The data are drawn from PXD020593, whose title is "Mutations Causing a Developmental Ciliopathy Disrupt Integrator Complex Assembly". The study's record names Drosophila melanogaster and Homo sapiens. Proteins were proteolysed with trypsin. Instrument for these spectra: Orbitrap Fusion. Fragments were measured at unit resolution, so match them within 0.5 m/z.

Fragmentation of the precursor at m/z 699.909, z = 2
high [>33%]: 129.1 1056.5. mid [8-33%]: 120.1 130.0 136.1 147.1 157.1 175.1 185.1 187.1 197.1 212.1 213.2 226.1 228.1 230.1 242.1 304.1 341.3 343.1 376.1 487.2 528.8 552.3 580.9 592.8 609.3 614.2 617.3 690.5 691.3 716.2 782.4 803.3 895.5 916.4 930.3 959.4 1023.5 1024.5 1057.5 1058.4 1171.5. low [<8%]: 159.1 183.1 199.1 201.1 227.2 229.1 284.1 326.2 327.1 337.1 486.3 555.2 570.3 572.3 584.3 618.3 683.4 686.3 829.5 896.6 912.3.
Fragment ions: y3+ +HGY 376.1, y5+ +IQ 617.3, y6+ +V 716.2, y7+ +L 829.5, y8+ +T 930.3, y10+ +LQ 1171.5, b2+ +KV 228.1, b3+ +L 341.3, b5+ +QT 570.3, b6+ +L 683.4, b7+ +V 782.4, b8+ +I 895.5, b9+ +Q 1023.5, b10++ +H 580.9, b11++ +G 609.3, y4-NH3+ 487.2, b5-H2O+ 552.3, imm. Y 136.1, b8+ M+1 896.6, b9+ M+1 1024.5
Peptide matches: {"KVLQTLVIQHGY": "99%"}
Elemental formula: C65H107N17O17; Calculated monoisotopic mass: 1397.8031 Da; Explained intensity: 30%; Bond coverage: 10 of 11; Precursor neutral mass: 1397.803 Da; Order not fixed by the main ion series: K1-V2